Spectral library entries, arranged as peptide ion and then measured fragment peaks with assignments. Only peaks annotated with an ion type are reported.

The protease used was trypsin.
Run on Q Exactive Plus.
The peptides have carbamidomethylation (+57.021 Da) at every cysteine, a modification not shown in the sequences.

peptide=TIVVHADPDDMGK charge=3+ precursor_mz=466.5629
110.071 20 Imm-H
129.102 9 y1-H2O
130.086 4 y1-NH3
147.113 7 y1
186.123 3 y2-H2O
187.144 100 a2
204.134 9 y2
209.103 6 internal HA
215.139 11 b2
237.134 5 internal VH
324.130 8 internal HAD
335.175 13 y3
336.204 13 internal VVH
407.240 5 internal VVHA
423.198 3 internal VHAD
450.197 5 y4
493.206 43 y9 2+
542.739 8 y10 2+
592.274 13 y11 2+
648.821 3 y12 2+
662.280 28 y6
777.309 8 y7
848.344 15 y8
985.402 9 y9
Confidence: 0.99

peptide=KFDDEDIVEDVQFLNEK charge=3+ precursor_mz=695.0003
147.112 10 y1
201.123 8 internal DI-CO
227.066 11 internal DE-H2O
228.133 8 internal VQ
229.117 10 internal DI
245.075 14 internal DE
258.144 8 y2-H2O
276.155 8 y2
343.160 6 internal DVQ
344.143 16 internal VED
373.169 12 y3-NH3
380.700 8 y6-H2O 2+
390.196 46 y3
503.282 31 y4
635.263 10 b5
650.348 62 y5
732.280 6 b6-H2O
750.292 64 b6
760.394 10 y6-H2O
761.383 32 y6-NH3
778.407 47 y6
835.383 10 a7
845.366 11 b7-H2O
863.374 100 b7
877.476 16 y7
962.440 37 b8
975.470 6 y8-NH3
992.497 29 y8
1091.491 9 b9
1103.532 9 y9-H2O
1121.542 34 y9
1206.512 41 b10
Confidence: 0.99

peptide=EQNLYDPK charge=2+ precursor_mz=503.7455
70.066 9 Imm-P
84.045 19 Imm-E-H2O
84.081 10 Imm-K-NH3
86.097 25 Imm-L/I
87.056 5 Imm-N
102.055 10 a1
129.102 19 y1-H2O
147.113 14 y1
226.155 11 y2-H2O
240.097 21 b2-H2O
244.165 100 y2
354.140 33 b3-H2O
359.191 8 y3
467.224 6 b4-H2O
522.256 13 y4
635.341 7 y5
749.382 12 y6
Confidence: 0.99

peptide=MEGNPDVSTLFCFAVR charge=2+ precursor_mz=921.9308
171.112 18 internal AV
175.118 16 y1
213.086 27 internal PD
215.138 11 internal TL
233.095 22 a2
261.089 43 b2
312.153 14 internal PDV
318.110 15 b3
404.157 11 a4
432.154 28 b4
627.203 11 b6-NH3
652.322 16 y5
706.350 17 y12 2+
799.390 47 y6
912.475 20 y7
1013.521 27 y8
1100.552 87 y9
1199.620 32 y10
1314.647 13 y11
1411.696 100 y12
Confidence: 0.99